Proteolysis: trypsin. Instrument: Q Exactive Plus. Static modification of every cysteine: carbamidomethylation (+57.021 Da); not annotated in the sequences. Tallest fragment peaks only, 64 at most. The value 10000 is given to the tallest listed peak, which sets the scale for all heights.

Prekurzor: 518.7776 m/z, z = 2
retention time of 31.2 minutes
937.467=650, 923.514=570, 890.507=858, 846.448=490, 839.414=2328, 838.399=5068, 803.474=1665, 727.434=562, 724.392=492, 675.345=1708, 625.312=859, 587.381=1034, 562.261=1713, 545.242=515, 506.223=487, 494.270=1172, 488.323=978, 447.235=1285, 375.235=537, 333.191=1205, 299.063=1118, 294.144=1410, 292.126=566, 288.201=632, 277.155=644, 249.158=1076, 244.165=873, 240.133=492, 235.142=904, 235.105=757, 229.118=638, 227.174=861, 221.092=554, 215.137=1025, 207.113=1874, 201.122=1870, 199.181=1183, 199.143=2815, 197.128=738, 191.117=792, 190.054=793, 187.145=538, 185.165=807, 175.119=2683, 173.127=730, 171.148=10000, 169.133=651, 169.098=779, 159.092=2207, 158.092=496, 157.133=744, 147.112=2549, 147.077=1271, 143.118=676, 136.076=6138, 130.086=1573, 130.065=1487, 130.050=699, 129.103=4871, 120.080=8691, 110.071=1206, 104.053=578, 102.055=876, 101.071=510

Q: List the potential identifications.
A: VVYLDNWK
Probability correct: 99%

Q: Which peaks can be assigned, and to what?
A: 147.112 is y1 +K, 333.191 is y2 +W, 447.235 is y3 +N, 562.261 is y4 +D, 675.345 is y5 +L, 838.399 is y6 +Y, 937.467 is y7 +V, 199.143 is b2 +VV, 129.103 is y1-18, 130.086 is y1-17, 545.242 is y4-17, 171.148 is a2, 506.223 is int YLDN, 136.076 is immonium Y, 159.092 is immonium W